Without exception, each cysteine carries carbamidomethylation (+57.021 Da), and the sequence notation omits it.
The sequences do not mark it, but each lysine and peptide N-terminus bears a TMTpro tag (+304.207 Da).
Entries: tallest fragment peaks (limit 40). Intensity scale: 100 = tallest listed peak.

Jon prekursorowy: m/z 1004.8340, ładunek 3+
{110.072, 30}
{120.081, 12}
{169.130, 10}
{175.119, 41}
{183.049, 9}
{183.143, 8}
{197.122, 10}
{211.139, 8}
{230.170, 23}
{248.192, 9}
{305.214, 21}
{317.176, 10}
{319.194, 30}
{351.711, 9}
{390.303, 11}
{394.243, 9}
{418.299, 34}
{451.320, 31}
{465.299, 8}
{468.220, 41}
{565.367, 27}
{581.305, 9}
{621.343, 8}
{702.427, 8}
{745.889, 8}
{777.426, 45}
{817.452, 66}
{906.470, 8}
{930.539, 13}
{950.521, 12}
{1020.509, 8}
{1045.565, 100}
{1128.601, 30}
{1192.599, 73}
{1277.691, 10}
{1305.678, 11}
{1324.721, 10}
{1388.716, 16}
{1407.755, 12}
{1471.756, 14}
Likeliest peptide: unidentified
Neutral mass: 3011.480 Da

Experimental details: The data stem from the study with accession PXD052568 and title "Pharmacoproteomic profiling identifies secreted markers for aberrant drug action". This one is from Homo sapiens. Experimental condition: strain: HepaRG. Enzyme: trypsin.